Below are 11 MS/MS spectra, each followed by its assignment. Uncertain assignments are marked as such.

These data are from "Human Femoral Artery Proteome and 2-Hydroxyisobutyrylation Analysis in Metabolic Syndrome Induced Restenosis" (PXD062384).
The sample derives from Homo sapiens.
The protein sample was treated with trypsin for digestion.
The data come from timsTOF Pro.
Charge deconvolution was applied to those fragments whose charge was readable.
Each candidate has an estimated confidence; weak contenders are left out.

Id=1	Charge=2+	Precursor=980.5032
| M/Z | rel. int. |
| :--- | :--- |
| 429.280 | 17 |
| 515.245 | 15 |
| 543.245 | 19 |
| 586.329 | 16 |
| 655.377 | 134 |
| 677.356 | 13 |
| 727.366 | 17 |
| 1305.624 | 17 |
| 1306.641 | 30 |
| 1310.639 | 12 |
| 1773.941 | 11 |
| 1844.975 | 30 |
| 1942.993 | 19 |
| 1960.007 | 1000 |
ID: DAGEGLLAVQITDPEGKPK with a sodium ion in place of a proton (+21.982 Da) (unlocalised) (about even)
Fragment ions: y(4) = 429.280; y(6) = 655.377; y(17) = 1773.941; y(18) = 1844.975; b(6) = 543.245; b(8) = 727.366; b(13) = 1305.624; a(6) = 515.245; p = 1960.007

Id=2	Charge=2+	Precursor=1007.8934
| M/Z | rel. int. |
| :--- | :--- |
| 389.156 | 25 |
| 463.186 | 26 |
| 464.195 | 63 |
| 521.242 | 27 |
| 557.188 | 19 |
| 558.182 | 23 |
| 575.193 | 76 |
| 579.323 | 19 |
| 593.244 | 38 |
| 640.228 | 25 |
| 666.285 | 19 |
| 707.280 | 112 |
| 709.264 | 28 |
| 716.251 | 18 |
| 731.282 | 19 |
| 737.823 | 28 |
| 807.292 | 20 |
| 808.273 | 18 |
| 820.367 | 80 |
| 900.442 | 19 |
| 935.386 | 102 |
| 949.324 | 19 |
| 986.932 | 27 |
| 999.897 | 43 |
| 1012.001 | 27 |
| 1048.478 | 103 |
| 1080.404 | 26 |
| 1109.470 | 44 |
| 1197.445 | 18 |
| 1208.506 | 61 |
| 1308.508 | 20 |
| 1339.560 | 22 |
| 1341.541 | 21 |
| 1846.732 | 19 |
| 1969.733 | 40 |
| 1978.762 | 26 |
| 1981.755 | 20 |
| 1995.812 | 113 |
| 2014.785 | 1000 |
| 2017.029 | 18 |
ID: TN(+0.98)DDQTMC(+57.02)LDINEC(+57.02)ER (about even) / TNDDQ(+0.98)TMC(+57.02)LDINEC(+57.02)ER (about even)
The peaks do not settle the modification site.
Fragment ions for the first candidate: y(3) = 464.195; y(4) = 593.244; y(5) = 707.280; y(6) = 820.367; y(7) = 935.386; y(8) = 1048.478; y(9) = 1208.506; y(10) = 1339.560; b(5) = 575.193; b(7) = 807.292; b(9) = 1080.404; b(11) = 1308.508; b(5)-H2O = 557.188; p = 2014.785

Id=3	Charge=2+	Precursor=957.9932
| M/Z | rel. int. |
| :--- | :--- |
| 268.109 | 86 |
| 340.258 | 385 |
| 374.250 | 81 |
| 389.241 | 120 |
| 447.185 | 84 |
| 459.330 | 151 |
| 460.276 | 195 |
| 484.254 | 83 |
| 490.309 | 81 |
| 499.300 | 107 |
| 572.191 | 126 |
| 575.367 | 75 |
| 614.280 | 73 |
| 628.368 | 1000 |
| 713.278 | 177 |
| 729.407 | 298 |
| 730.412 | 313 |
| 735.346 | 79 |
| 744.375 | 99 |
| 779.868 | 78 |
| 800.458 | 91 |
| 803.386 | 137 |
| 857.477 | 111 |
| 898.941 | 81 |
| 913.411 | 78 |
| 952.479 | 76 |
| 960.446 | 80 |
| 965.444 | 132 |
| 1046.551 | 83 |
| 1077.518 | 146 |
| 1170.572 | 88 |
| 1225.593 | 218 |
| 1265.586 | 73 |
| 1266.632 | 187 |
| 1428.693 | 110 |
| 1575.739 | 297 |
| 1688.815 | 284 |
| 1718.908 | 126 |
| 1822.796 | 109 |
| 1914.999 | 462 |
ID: LLLFSDGN(-17.03)SQGATPAAIEK (less likely) / LLLFSDGNSQ(-17.03)GATPAAIEK (less likely)
The peaks do not settle the modification site.
Fragment ions for the first candidate: y(3) = 389.241; y(4) = 460.276; y(6) = 628.368; y(7) = 729.407; y(8) = 800.458; y(9) = 857.477; y(16) = 1575.739; y(17) = 1688.815; b(3) = 340.258; y(10)-H2O^2 = 484.254; y(16)-NH3^2 = 779.868

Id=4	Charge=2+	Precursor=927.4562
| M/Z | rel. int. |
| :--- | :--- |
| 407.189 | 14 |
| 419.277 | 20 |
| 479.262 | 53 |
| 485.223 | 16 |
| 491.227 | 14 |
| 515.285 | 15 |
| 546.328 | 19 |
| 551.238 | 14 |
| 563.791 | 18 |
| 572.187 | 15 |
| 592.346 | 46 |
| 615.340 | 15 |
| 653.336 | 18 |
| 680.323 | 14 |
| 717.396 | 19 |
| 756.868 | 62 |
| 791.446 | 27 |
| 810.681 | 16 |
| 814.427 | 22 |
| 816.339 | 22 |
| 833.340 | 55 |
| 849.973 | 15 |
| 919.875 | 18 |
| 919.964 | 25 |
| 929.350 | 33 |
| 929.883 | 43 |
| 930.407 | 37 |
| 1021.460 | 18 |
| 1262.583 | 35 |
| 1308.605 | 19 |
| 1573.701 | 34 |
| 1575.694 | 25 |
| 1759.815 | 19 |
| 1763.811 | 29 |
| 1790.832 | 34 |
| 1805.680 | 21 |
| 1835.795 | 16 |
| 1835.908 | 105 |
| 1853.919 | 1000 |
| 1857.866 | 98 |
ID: EIVHIQAGQ(+0.98)C(+57.02)GNQIGTK (about even) / EIVHIQAGQC(+57.02)GN(+0.98)QIGTK (less likely)
The peaks do not settle the modification site.
Fragment ions for the first candidate: y(5) = 546.328; y(7) = 717.396; y(12) = 1262.583; y(14)^2 = 756.868; b(4) = 479.262; b(5) = 592.346; b(7) = 791.446; b(12) = 1308.605; p = 1853.919

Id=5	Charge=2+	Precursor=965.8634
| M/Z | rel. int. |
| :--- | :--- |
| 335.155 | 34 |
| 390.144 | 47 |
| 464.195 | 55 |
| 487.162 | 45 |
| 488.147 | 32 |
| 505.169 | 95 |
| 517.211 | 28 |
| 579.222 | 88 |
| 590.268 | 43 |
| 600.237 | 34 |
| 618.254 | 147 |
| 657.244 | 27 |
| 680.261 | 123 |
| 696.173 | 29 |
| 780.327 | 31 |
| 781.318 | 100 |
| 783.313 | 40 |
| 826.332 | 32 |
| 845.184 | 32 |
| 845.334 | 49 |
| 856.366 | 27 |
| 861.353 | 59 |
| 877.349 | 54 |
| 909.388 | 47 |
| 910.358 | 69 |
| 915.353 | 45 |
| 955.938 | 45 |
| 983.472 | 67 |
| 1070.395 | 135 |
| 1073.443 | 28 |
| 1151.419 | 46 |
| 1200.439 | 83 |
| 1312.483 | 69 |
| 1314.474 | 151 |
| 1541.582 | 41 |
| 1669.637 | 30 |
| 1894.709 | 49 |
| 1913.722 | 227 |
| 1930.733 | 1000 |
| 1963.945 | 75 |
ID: TC(+57.02)QDINEC(+57.02)ETTN(+0.98)EC(+57.02)R (almost certain)
Fragment ions: y(2) = 335.155; y(3) = 464.195; y(4) = 579.222; y(5) = 680.261; y(6) = 781.318; y(7) = 910.358; y(8) = 1070.395; y(10)^2 = 657.244; y(12) = 1541.582; y(13) = 1669.637; y(14)^2 = 915.353; b(3) = 390.144; b(4) = 505.169; b(5) = 618.254; b(7) = 861.353; y(13)-H2O^2 = 826.332; b(4)-H2O = 487.162; b(4)-NH3 = 488.147; b(5)-H2O = 600.237; p = 1930.733; internal C(+57.02)QDI = 517.211

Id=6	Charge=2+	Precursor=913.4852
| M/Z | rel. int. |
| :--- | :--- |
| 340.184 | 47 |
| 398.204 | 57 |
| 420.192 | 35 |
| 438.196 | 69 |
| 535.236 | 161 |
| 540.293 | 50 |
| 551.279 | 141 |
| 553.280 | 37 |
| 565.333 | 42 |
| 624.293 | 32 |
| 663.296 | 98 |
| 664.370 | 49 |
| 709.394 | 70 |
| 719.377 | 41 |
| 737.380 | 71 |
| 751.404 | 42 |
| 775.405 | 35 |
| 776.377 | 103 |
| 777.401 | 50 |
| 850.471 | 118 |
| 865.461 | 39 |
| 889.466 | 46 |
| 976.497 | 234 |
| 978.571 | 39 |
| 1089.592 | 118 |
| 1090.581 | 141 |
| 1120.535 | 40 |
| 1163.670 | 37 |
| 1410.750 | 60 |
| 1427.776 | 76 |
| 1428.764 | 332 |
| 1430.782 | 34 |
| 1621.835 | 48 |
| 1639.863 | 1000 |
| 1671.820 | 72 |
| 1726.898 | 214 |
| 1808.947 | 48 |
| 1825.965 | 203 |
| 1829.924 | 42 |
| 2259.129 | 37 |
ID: VSPNPELLSLLQN(+0.98)SEGK (highly likely)
Fragment ions: y(5) = 535.236; y(6) = 663.296; y(7) = 776.377; y(8) = 889.466; y(9) = 976.497; y(10) = 1089.592; y(13) = 1428.764; y(15) = 1639.863; y(16) = 1726.898; b(4) = 398.204; b(6) = 624.293; b(7) = 737.380; b(8) = 850.471; b(11) = 1163.670; y(13)-H2O = 1410.750; y(15)-H2O = 1621.835; b(7)-H2O = 719.377; a(7) = 709.394; p = 1825.965; internal PNPE = 438.196; internal PNPELL = 664.370

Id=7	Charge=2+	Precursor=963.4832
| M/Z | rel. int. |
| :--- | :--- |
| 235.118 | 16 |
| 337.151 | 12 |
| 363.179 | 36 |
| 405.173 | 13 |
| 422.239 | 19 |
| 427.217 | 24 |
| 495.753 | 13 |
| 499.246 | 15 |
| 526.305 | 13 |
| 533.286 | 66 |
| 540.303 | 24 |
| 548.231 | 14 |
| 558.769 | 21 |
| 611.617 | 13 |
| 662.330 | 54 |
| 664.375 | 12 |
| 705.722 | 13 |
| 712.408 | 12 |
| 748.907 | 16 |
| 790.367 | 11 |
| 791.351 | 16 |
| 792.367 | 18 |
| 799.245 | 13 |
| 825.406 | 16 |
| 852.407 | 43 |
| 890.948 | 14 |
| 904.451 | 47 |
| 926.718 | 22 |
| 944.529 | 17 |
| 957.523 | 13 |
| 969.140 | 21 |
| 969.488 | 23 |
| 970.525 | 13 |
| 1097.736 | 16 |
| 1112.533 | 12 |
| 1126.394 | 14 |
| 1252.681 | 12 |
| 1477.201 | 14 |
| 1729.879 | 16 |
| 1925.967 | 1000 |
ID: (+26.02)-HAQAVEELTEQLEQFK (less likely)
Fragment ions: y(3) = 422.239; y(5) = 664.375; b(2) = 235.118; b(3) = 363.179; b(5) = 533.286; b(6) = 662.330; b(8) = 904.451; b(10)-H2O^2 = 558.769; p = 1925.967

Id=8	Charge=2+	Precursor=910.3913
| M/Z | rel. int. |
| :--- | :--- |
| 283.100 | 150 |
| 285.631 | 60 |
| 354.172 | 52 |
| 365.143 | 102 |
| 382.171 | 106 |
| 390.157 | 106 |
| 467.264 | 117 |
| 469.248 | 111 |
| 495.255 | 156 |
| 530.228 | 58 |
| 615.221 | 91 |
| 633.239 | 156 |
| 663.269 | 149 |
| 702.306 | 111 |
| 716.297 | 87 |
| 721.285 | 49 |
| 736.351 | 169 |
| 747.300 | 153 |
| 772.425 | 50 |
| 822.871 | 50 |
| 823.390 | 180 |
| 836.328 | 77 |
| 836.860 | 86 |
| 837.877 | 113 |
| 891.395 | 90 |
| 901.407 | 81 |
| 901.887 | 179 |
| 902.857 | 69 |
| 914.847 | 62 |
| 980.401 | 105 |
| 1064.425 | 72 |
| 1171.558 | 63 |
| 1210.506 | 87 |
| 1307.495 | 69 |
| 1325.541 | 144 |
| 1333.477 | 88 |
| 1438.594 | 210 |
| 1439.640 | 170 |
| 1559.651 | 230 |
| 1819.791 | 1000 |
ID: DGQVIN(-17.03)ETSQHHDDLE (less likely)
Fragment ions: y(8) = 980.401; y(10) = 1210.506; y(11) = 1307.495; b(14) = 1559.651; b(15)^2 = 836.860; y(6)-H2O = 747.300; y(9)-NH3 = 1064.425; b(3)-H2O = 283.100; b(4)-H2O = 382.171; b(5)-H2O = 495.255; p-NH3^2 = 901.887

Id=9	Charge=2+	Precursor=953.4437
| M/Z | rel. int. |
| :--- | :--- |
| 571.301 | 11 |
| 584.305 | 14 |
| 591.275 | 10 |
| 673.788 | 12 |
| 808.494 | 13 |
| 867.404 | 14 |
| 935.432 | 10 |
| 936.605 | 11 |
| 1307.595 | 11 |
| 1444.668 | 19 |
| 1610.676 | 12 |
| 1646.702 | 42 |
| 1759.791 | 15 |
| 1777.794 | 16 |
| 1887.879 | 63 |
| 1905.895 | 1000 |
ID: LNFSHGTHEYHAETIK plus a sodium ion in place of a proton (+21.982 Da), site not determined (about even)
Fragment ions: y(11) = 1307.595; y(12) = 1444.668; b(14) = 1646.702; b(15) = 1759.791; p = 1905.895

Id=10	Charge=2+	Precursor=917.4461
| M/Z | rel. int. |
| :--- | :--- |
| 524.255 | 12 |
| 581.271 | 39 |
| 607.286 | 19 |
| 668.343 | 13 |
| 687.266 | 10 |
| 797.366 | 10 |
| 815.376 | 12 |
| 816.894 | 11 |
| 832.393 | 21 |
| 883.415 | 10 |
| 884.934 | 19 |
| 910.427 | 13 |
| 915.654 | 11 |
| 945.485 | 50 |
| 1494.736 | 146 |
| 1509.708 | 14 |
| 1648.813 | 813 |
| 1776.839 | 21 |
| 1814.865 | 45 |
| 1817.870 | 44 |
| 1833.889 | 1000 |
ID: GQPGPP(+15.99)GPQGPPGIGYEGR (less likely)
Fragment ions: y(4) = 524.255; y(5) = 581.271; y(9) = 945.485; y(15) = 1494.736; y(17) = 1648.813; b(7) = 607.286; b(9) = 832.393; b(9)-NH3 = 815.376; p = 1833.889

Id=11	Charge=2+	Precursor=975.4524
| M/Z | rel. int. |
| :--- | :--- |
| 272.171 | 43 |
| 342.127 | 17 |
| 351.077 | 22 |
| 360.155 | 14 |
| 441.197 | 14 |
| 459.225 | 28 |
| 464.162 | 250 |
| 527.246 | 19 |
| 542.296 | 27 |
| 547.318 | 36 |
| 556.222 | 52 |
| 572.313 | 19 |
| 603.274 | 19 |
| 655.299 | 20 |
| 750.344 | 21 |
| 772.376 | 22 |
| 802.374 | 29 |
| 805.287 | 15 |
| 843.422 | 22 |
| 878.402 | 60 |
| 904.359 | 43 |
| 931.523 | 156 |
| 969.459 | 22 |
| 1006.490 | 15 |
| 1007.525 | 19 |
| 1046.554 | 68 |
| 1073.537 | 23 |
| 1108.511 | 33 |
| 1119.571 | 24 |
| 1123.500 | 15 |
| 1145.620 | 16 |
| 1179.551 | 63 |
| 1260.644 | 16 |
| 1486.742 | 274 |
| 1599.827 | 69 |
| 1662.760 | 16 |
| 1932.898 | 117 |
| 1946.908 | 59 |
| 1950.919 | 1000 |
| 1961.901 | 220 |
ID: C(+119.00)QLPEDVDPTSVTSALR (about even)
Fragment ions: y(5) = 547.318; y(9) = 931.523; y(10) = 1046.554; y(11) = 1145.620; y(12) = 1260.644; y(14) = 1486.742; y(15) = 1599.827; b(2) = 351.077; b(3) = 464.162; b(6) = 805.287; b(7) = 904.359; internal PEDV = 441.197; internal PEDVD = 556.222